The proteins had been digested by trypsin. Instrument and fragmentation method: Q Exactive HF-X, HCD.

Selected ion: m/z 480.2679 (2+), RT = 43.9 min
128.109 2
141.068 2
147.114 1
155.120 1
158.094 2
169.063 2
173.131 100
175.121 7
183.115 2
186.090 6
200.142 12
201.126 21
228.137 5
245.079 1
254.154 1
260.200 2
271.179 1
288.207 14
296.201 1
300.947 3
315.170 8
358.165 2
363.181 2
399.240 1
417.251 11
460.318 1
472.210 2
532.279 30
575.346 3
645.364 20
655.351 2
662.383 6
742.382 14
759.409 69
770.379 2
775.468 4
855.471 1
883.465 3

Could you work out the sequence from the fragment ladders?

For the precursor at m/z 480.2679 in charge state 2+, the neutral mass is 958.521 Da.

Start at 19.018 (water plus a proton) and follow the y series from the C-terminus:
y1 175.121: +156.103 = R
y2 288.207: +113.086 = L/I
y3 417.251: +129.044 = E
y4 532.279: +115.028 = D
y5 645.364: +113.085 = L/I
y6 759.409: +114.045 = N
Step from the final y ion to the whole peptide (MH+): 200.12 = a mass that would fit L/I + S, or T + V

b series, reading in from the N-terminus, initial value a proton (1.007):
b2 201.126: +200.119 = a mass that would fit L/I + S, or T + V
b3 315.170: +114.044 = N

Combined: {200.119}NLDELR. These steps give only the mass of each gap. L = Leu or Ile.

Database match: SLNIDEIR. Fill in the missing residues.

200.119 Da is SL, whose residues add up to 200.116.
Calculated mass 958.508 Da; observed 958.521 Da.

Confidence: 99%
Fragment assignments: 175.121 (y(1)); 288.207 (y(2)); 417.251 (y(3)); 532.279 (y(4)); 645.364 (y(5)); 759.409 (y(6)); 201.126 (b(2)); 315.170 (b(3)); 158.094 (y(1)-NH3); 271.179 (y(2)-NH3); 399.240 (y(3)-H2O); 742.382 (y(6)-NH3); 855.471 (y(7)-NH3); 183.115 (b(2)-H2O); 173.131 (a(2)); 200.142 (internal LN-CO); 228.137 (internal LN); 245.079 (internal DE); 358.165 (internal IDE); 472.210 (internal NIDE)
Likely also present: ANLSDSLLK [z=2] - 147.114 (y(1)); 186.090 (b(2)); 260.200 (y(2)); 460.318 (y(4)); 575.346 (y(5)); 662.383 (y(6)); 775.468 (y(7))